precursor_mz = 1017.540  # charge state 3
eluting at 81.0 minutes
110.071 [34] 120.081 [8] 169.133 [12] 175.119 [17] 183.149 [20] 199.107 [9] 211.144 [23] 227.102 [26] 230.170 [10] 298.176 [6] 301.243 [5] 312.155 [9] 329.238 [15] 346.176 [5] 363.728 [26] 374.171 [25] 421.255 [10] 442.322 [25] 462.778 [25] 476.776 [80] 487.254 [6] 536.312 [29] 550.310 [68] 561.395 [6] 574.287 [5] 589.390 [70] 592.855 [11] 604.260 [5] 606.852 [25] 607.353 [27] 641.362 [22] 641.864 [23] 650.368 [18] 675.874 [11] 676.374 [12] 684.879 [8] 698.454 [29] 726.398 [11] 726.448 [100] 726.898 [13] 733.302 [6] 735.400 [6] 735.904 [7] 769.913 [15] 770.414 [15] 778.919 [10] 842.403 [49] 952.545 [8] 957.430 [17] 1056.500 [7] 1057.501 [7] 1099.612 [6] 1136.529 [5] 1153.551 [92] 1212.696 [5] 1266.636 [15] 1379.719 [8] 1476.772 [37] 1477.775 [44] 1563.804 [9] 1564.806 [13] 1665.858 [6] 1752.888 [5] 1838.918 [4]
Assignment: (tmt)-VIFHPEFLSSTSPLLPVDYEEFVR
Assignment confidence: near certain, 99%
Competing matches: n/a
Modified residues: a TMT 6/10/11-plex tag on the N-terminus
Calculated mass: 3049.6004 Da
Cleavages seen: 18 of 23
Source protein: Glycogen [starch] synthase, muscle (Gys1, Q9Z1E4)
Peak annotations:
110.071: immonium H
120.081: immonium F
175.119: y1+
183.149: int PL-CO
199.107: int PE-CO
211.144: int PL
227.102: int PE
230.170: tag ion
298.176: int SPL
301.243: a1+
312.155: int PVD
329.238: b1+
363.728: b4++
374.171: int PEF
421.255: y3+
442.322: b2+
476.776: b6++
487.254: int PEFL
550.310: b7++
561.395: a3+
574.287: int PEFLS
589.390: b3+
604.260: int PVDYE
606.852: b8++
607.353: b8++ isotope
641.362: b9-H2O++
641.864: b9-H2O++ isotope
650.368: b9++
684.879: b10-H2O++
698.454: a4+
726.448: b4+
733.302: int PVDYEE
735.400: b11-H2O++
735.904: b11-H2O++ isotope
778.919: b12-H2O++
842.403: y6+
952.545: b6+
957.430: y7+
1056.500: y8+
1057.501: y8+ isotope
1099.612: b7+
1136.529: y9-NH3+
1153.551: y9+
1212.696: b8+
1266.636: y10+
1379.719: y11+
1476.772: y12+
1477.775: y12+ isotope
1563.804: y13+
1564.806: y13+ isotope
1838.918: y16+

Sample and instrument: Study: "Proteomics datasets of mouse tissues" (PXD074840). The origin of the sample is Mus musculus. Conditions of this sample: strain: C57BL/6N; sex: male and female mixed in TMT set. The digestion used trypsin. The spectra come from Orbitrap Exploris 240, and fragmentation was by HCD.